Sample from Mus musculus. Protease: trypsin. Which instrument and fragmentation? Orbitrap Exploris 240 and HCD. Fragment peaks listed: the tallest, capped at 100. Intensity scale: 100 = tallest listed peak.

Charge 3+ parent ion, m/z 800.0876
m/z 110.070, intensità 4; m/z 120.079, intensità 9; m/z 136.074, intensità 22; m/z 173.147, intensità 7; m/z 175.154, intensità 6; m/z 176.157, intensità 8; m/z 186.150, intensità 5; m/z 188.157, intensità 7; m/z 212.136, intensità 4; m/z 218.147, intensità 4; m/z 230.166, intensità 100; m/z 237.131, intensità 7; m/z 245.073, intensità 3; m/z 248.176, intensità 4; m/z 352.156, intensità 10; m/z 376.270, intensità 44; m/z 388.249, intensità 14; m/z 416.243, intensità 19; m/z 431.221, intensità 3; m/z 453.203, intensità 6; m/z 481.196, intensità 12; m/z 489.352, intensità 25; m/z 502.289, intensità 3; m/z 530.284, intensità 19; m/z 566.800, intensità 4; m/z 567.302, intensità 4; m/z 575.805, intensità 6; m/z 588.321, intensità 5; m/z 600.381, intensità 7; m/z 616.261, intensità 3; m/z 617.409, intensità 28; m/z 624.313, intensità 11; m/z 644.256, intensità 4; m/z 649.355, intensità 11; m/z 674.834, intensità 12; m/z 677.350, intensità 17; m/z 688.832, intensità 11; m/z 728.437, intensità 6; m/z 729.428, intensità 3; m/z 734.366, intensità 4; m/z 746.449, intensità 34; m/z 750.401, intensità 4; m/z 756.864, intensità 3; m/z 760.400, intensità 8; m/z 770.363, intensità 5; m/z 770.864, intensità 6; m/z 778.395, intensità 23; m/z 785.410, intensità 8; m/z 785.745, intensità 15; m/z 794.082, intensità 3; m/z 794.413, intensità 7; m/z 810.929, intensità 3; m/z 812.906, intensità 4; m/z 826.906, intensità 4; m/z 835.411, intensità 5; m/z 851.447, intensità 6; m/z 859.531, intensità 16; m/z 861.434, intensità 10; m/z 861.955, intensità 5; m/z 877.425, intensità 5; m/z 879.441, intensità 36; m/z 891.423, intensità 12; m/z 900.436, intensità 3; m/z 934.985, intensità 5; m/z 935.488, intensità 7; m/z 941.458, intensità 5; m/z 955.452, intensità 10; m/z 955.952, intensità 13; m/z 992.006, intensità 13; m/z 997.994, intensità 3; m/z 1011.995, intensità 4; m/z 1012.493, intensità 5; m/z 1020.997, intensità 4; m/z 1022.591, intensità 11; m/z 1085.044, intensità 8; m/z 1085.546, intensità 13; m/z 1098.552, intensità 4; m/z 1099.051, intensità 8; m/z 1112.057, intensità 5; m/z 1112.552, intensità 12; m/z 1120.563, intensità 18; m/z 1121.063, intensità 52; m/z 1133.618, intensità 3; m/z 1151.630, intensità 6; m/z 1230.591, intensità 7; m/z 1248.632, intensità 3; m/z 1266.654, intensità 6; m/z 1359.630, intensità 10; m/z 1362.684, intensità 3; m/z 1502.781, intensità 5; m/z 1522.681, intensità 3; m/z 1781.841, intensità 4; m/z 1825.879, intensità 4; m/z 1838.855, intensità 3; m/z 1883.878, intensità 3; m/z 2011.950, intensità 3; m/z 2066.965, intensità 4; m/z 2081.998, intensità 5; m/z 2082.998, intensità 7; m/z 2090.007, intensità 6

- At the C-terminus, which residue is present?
  Lysine [K].

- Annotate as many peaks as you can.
  120.079 is Imm-F | 136.074 is Imm-Y | 230.166 is whole tag | 245.073 is DE internal | 376.270 is y1 | 388.249 is a1 | 416.243 is b1 | 489.352 is y2 | 502.289 is a2 | 530.284 is b2 | 566.800 is b7^2 | 567.302 is b7^2 M+1 | 600.381 is y3-NH3 | 617.409 is y3 | 624.313 is b8^2 | 649.355 is a3 | 677.350 is b3 | 688.832 is b9^2 | 728.437 is y4-H2O | 729.428 is y4-NH3 | 746.449 is y4 | 750.401 is a4 | 760.400 is y10^2 | 770.363 is b10^2 | 770.864 is b10^2 M+1 | 778.395 is b4 | 794.082 is precursor-H2O^3 | 794.413 is precursor-NH3^3 | 810.929 is y11^2 | 826.906 is b11^2 | 851.447 is a5 | 859.531 is y5 | 861.434 is b5-H2O | 879.441 is b5 | 891.423 is b12^2 | 934.985 is y13^2 | 935.488 is y13^2 M+1 | 955.452 is b13^2 | 955.952 is b13^2 M+1 | 992.006 is y14^2 | 1011.995 is b14^2 | 1012.493 is b14^2 M+1 | 1022.591 is y6 | 1133.618 is y7-H2O | 1151.630 is y7 | 1230.591 is b8-NH3 | 1266.654 is y8 | 1359.630 is b9-NH3 | 1502.781 is y10-NH3 | 1522.681 is b10-NH3 | 1781.841 is b12

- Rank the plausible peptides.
  [TMT6plex]-WNFTTPRDEYIEQLK[TMT6plex]
Reliability: confident, 99%
Competing matches: none in contention

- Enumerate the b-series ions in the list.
  b1, b2, b3, b4, b5, b7, b8, b9, b10, b11, b12, b13 and b14.